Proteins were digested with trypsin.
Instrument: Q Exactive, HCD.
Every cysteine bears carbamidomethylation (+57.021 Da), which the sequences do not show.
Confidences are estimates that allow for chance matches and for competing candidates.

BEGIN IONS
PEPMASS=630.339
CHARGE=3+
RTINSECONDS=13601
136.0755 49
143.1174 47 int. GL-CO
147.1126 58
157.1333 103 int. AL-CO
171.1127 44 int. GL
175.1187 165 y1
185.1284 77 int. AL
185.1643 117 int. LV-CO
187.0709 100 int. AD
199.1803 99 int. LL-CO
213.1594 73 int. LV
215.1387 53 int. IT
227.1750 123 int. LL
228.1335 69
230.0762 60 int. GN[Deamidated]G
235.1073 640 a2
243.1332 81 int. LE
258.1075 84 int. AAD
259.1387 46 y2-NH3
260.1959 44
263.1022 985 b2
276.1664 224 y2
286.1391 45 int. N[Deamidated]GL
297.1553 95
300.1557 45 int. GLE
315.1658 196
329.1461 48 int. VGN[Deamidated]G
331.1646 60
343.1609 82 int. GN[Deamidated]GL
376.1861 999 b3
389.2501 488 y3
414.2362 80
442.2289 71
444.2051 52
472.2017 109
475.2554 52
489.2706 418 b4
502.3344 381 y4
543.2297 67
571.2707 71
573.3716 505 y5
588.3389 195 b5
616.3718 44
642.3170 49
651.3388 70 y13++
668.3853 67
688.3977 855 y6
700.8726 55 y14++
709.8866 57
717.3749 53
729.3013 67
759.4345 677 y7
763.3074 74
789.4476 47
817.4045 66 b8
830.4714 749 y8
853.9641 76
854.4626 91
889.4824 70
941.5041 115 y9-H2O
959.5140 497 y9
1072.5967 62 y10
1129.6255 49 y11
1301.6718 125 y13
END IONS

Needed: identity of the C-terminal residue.
Arginine, written R.

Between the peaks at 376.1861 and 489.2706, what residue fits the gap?
A residue mass of 113.0841, that of leucine or isoleucine (L/I), matches the observed gap of 113.0845.

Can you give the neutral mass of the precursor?
The value is 1887.995 Da, the product of (m/z − 1.00728) and 3.

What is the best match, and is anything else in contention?
#1 DFLLVGN[Deamidated]GLEAADALITR - 95%

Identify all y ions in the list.
y1, y2, y3, y4, y5, y6, y7, y8, y9, y10, y11, y13 and y14.

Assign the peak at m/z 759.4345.
m/z: 759.4345 | Ion: y7 | Description: the last 7 residues (ADALITR), charge 1+

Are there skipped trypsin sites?
It has none.